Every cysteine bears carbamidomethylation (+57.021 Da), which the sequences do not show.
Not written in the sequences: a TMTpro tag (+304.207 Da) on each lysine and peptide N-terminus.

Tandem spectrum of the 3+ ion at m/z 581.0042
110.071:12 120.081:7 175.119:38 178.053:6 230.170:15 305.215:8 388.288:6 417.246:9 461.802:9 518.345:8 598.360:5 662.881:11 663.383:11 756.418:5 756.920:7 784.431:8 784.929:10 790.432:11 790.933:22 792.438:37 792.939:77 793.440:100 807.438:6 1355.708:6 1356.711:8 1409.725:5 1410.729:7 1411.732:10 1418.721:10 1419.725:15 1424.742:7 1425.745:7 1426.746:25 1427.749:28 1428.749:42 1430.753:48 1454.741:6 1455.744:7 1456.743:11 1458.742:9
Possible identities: {"GQKLCEIER": "90%"}
Formula: C62[13C]14H131N17[15N]4O22S
Calculated mass: 1739.9849 Da
Bond coverage: 5 of 8
Protein: Protein DEK (Dek, Q7TNV0)
Protein's organism: Mus musculus
Stretches of unproven order: G1-K3, I7-E8
Annotated peaks:
110.071 12 n/a
120.081 7 n/a
175.119 38 y1
178.053 6 n/a
230.170 15 n/a
305.215 8 tag ion
388.288 6 n/a
417.246 9 y3
461.802 9 b3++
518.345 8 b4++
598.360 5 b5++
662.881 11 b6++
663.383 11 b6++ iso1
756.418 5 n/a
756.920 7 n/a
784.431 8 n/a
784.929 10 n/a
790.432 11 n/a
790.933 22 n/a
792.438 37 n/a
792.939 77 n/a
793.440 100 n/a
807.438 6 n/a
1355.708 6 n/a
1356.711 8 n/a
1409.725 5 n/a
1410.729 7 n/a
1411.732 10 n/a
1418.721 10 n/a
1419.725 15 n/a
1424.742 7 n/a
1425.745 7 n/a
1426.746 25 n/a
1427.749 28 n/a
1428.749 42 n/a
1430.753 48 n/a
1454.741 6 n/a
1455.744 7 n/a
1456.743 11 n/a
1458.742 9 n/a

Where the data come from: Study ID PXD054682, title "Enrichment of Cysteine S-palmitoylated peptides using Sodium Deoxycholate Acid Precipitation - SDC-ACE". Species listed for the study: Acyrthosiphon pisum and Mus musculus. Recorded for this sample: material: tissue membrane protein fraction (pooled TMT mix of six tissues); tmt channels: kidney, heart, brain, liver, brown adipose tissue, white adipose tissue (2 replicates each), tissue mixture; extract: SDC-ACE enriched de-palmitoylated peptides; method: TMTpro labelling, high pH RP fractionation, Orbitrap Exploris 480, HCD; fraction: high pH fraction 05. Enzyme: trypsin. The spectra were recorded with HCD fragmentation.